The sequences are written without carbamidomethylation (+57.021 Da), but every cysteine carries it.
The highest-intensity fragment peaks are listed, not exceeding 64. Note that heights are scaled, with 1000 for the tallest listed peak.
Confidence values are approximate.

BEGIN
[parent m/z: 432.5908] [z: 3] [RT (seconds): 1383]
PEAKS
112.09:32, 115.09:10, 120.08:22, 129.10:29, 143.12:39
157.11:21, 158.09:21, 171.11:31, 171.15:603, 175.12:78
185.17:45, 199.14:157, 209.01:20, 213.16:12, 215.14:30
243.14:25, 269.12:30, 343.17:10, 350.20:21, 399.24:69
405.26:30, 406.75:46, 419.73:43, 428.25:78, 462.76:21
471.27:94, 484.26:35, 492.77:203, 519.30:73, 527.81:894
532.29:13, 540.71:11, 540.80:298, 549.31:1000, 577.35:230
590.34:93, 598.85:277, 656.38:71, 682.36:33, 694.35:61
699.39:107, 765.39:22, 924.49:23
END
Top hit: VVIERPAK(carb)NAR (0.60)
Peaks accounted for: immonium R-NH3 (112.09); y(1)-H2O (157.11); y(1)-NH3 (158.09); a(2) (171.15); y(1) (175.12); int(VI-CO) (185.17); b(2) (199.14); int(VI) (213.16); int(IE-CO) (215.14); int(IE) (243.14); y(3)-NH3 (343.17); y(6)^2 (350.20); int(IER) (399.24); y(7)-NH3^2 (419.73); y(7)^2 (428.25); y(8)-NH3^2 (484.26); y(8)^2 (492.77); y(9)-NH3^2 (540.80); y(9)^2 (549.31); y(10)-NH3^2 (590.34); y(10)^2 (598.85); y(6)-NH3 (682.36); y(6) (699.39)

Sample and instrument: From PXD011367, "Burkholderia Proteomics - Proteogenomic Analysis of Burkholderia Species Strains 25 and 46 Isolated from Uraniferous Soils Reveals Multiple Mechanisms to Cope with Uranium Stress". Source species: Burkholderia sp. H5.7(2011). Conditions of this sample: strain: SRS-46; genome: SAMN08567954; material: cells; treatment: untreated (no uranium); dose: 0 µM uranium; time: 1 day; medium: 4 M medium with 0.04% yeast extract. Digestion: trypsin. The peptides were measured on Q Exactive.